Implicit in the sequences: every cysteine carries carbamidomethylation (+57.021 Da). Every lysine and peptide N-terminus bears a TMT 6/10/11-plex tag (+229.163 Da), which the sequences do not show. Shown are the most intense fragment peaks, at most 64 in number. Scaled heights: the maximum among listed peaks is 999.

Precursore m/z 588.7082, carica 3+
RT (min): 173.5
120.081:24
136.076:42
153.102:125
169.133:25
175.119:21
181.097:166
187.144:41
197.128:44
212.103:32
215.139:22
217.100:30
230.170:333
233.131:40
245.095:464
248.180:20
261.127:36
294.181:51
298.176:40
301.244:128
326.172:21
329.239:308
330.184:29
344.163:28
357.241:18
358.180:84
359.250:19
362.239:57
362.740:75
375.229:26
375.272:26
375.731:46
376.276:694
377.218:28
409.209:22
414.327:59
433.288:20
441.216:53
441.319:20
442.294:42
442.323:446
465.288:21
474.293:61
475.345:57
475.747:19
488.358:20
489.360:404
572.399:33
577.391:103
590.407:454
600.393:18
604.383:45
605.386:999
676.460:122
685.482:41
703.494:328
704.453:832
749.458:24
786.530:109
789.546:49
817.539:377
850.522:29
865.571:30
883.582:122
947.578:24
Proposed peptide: VIYVLPM(ox)LTIK
Match probability: 0.99
Mods: oxidation on M7; Monoisotopic mass: 1763.1036 Da; Error: -0.5 ppm; Intensity explained: 85%; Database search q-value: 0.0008; Protein match: Leucine--tRNA ligase, cytoplasmic (LARS1, Q9P2J5); Protein positions: 371-381; Taxon: Homo sapiens; Observed mass: 1763.103 Da; Order not shown by the fragments: none
Fragment matches: {"imm. Y": 136.076, "LT-CO internal": 187.144, "LT-H2O internal": 197.128, "LT internal": 215.139, "PM(ox)-CO internal": 217.100, "whole tag": 230.170, "M(ox)L-CO internal": 233.131, "PM(ox) internal": 245.095, "M(ox)L internal": 261.127, "a1+": 301.244, "b1+": 329.239, "LPM(ox) internal": 358.180, "y1-NH3+": 359.250, "y1+": 376.276, "a2+": 414.327, "y6-CH4SO++": 442.294, "b2+": 442.323, "y6-H2O++": 465.288, "y6++": 474.293, "y2+": 489.360, "y3-H2O+": 572.399, "a3+": 577.391, "y3+": 590.407, "b3+": 605.386, "a4+": 676.460, "y4-H2O+": 685.482, "y4+": 703.494, "b4+": 704.453, "y5-CH4SO+": 786.530, "a5+": 789.546, "b5+": 817.539, "y5+": 850.522, "y6-CH4SO+": 883.582, "y6+": 947.578}

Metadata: The biological source of the sample is Homo sapiens. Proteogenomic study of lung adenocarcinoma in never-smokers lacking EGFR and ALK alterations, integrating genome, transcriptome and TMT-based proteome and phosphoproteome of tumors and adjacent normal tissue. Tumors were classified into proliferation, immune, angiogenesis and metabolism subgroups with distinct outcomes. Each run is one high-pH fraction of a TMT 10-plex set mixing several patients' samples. Sample details: material: lung tissue; clinical group: never-smoker lung adenocarcinoma without EGFR or ALK alteration; extract: tryptic peptides, high-pH reversed-phase fraction, global proteome; fraction: 12. enzyme=trypsin. Tandem mass spectra were obtained on Q Exactive by means of HCD fragmentation.